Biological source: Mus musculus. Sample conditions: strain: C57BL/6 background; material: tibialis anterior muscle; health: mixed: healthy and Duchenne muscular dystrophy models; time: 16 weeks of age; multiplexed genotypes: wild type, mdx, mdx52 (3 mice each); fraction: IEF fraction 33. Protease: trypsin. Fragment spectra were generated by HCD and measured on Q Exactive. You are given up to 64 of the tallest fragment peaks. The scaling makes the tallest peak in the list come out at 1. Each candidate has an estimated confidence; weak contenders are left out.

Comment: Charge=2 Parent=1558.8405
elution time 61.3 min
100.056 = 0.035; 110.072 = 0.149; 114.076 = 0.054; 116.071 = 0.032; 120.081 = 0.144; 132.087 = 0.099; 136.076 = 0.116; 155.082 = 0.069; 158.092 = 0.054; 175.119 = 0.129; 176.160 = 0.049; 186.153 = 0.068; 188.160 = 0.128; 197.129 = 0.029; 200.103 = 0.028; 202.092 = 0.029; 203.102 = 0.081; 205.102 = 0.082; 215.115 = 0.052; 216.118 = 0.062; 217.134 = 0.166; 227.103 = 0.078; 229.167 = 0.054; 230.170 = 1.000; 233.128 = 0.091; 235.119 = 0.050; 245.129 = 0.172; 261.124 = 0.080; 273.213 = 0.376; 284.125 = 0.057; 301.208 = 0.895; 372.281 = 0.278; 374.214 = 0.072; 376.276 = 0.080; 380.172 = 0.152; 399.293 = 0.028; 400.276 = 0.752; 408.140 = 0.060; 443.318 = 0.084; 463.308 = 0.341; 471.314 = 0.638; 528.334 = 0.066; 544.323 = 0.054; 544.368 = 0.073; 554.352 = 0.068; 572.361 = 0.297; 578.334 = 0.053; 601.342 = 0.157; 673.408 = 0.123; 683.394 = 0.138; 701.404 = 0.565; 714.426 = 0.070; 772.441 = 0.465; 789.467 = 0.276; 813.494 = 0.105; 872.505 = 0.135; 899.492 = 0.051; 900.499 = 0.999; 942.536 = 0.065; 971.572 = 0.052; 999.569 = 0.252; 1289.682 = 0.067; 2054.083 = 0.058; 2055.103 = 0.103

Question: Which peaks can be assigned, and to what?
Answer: y1 = 175.119, y4 = 374.214, y6 = 544.323, y7 = 601.342, y8 = 714.426, y9 = 813.494, y10 = 942.536, b1 = 301.208, b2 = 400.276, b3 = 471.314, b4 = 572.361, b5 = 701.404, b6 = 772.441, b7 = 900.499, b8 = 999.569, y1-NH3 = 158.092, b4-H2O = 554.352, b5-H2O = 683.394, a1 = 273.213, a2 = 372.281, a3 = 443.318, a4 = 544.368, a5 = 673.408, a7 = 872.505, a8 = 971.572, GP internal = 155.082, VP internal = 197.129, AQ internal = 200.103, PF-CO internal = 217.134, PE internal = 227.103, PF internal = 245.129, GPE internal = 284.125, imm. F = 120.081, cleaved tag = 230.170

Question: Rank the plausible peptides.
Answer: (tmt)-AVATEAQVPFLAM(ox)AGPEFVEVIGGLGAAR
Reliability: 0.99

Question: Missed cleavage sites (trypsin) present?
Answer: None.

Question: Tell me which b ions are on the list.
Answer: b1, b2, b3, b4, b5, b6, b7 and b8.